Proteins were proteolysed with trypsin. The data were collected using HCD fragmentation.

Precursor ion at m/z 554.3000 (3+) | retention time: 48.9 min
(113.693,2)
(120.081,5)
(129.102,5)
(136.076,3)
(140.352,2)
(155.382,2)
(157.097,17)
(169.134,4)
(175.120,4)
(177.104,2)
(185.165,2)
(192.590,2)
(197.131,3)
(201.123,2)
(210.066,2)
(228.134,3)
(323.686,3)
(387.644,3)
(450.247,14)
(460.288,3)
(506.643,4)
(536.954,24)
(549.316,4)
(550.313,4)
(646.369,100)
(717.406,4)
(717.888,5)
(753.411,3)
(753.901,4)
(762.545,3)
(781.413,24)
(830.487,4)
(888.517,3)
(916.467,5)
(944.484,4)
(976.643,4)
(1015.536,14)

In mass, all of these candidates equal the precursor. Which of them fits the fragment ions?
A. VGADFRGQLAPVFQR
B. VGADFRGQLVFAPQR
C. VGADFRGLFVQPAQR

Best fit: A

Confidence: confident, 99%
Identified fragments: 175.120 (y1) | 450.247 (y3) | 549.316 (y4) | 646.369 (y5) | 323.686 (y5++) | 717.406 (y6) | 830.487 (y7) | 781.413 (y14++) | 157.097 (b2) | 228.134 (b3) | 1015.536 (b10) | 129.102 (a2) | 169.134 (int PV-CO) | 197.131 (int PV) | 120.081 (F immonium)